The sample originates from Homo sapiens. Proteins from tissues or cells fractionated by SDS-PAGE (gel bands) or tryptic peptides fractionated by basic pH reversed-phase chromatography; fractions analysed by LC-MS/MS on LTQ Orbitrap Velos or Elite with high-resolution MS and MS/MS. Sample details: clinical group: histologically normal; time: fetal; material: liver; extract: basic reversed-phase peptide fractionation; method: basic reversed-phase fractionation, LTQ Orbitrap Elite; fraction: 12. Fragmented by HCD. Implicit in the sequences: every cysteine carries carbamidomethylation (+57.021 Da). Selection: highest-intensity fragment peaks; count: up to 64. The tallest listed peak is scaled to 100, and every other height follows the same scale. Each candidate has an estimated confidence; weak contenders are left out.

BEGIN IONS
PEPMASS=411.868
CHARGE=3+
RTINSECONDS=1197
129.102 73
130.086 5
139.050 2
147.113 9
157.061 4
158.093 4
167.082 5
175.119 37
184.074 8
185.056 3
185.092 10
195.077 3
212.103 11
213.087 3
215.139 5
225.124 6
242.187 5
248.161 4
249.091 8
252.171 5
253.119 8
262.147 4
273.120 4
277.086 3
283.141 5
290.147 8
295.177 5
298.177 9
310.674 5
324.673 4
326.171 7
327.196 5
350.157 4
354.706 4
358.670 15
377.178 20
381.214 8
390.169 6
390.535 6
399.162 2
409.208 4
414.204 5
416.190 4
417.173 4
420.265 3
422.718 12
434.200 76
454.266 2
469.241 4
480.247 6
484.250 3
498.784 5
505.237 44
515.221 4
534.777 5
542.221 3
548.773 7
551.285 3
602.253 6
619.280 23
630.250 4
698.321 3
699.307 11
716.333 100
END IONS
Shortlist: {"M(ox)ELKPNAGSDR": 0.99}
PTMs: oxidation on M1
Calculated monoisotopic mass: 1232.5819 Da
Cleavages seen: 9 of 10
Protein: Ran-specific GTPase-activating protein (RANBP1, P43487)
Interpreted peaks:
175.119,y1
290.147,y2
377.178,y3
434.200,y4
505.237,y5
253.119,y5^2
619.280,y6
716.333,y7
358.670,y7^2
422.718,y8^2
277.086,b2
390.169,b3
158.093,y1-NH3
273.120,y2-NH3
416.190,y4-H2O
417.173,y4-NH3
602.253,y6-NH3
698.321,y7-H2O
699.307,y7-NH3
350.157,y7-NH3^2
414.204,y8-NH3^2
534.777,y10-H2O^2
213.087,b2-CH4SO
326.171,b3-CH4SO
454.266,b4-CH4SO
249.091,a2
390.535,precursor-CH4SO^3
212.103,int. PN
242.187,int. LK
283.141,int. PNA
542.221,int. PNAGSD